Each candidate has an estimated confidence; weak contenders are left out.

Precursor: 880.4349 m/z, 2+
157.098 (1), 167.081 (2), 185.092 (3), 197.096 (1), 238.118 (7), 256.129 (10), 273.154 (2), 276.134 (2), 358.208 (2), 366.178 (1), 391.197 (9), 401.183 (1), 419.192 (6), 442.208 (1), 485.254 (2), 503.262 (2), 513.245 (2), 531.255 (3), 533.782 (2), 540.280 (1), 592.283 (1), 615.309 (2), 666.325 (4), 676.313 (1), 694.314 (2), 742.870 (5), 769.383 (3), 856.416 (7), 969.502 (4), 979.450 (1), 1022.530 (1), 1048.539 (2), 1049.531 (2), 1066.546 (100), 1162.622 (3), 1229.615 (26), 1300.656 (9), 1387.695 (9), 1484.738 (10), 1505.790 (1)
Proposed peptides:
#1 AGFPSAYPISTQTYTR | 0.99
PTMs: none
Elemental formula: C80H118N20O25
Calculated monoisotopic mass: 1758.8577 Da
Intensity explained: 90%
Backbone bonds with an ion: 9 of 15
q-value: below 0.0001
Protein: Adenylosuccinate lyase (SMACR_05360, A0A8S8ZNG2)
Species: Sordaria macrospora
Precursor neutral mass: 1758.855 Da
Order taken from the database: A1-F3, T11-Q12, T13-R16
Explained peaks: 157.098 (internal PS-CO) | 167.081 (internal PS-H2O) | 185.092 (internal PS) | 238.118 (internal PSA-H2O) | 256.129 (internal PSA) | 276.134 (b3) | 419.192 (internal PSAY) | 442.208 (b5-H2O) | 485.254 (y8^2) | 503.262 (a6) | 513.245 (b6-H2O) | 531.255 (b6) | 533.782 (y9^2) | 540.280 (y4) | 615.309 (y10^2) | 666.325 (a7) | 676.313 (b7-H2O) | 694.314 (b7) | 742.870 (y13^2) | 769.383 (y6) | 856.416 (y7) | 969.502 (y8) | 1048.539 (y9-H2O) | 1049.531 (y9-NH3) | 1066.546 (y9) | 1229.615 (y10) | 1300.656 (y11) | 1387.695 (y12) | 1484.738 (y13)

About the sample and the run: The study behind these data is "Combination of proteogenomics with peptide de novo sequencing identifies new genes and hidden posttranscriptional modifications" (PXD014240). Organism: Sordaria macrospora. Experimental condition: strain: R19027 (wild type); genotype: wild type; genome: PRJNA391581; material: mycelium; time: 7 days; medium: BMM liquid medium; method: trypsin digestion, pH 8. The enzyme used for digestion was trypsin.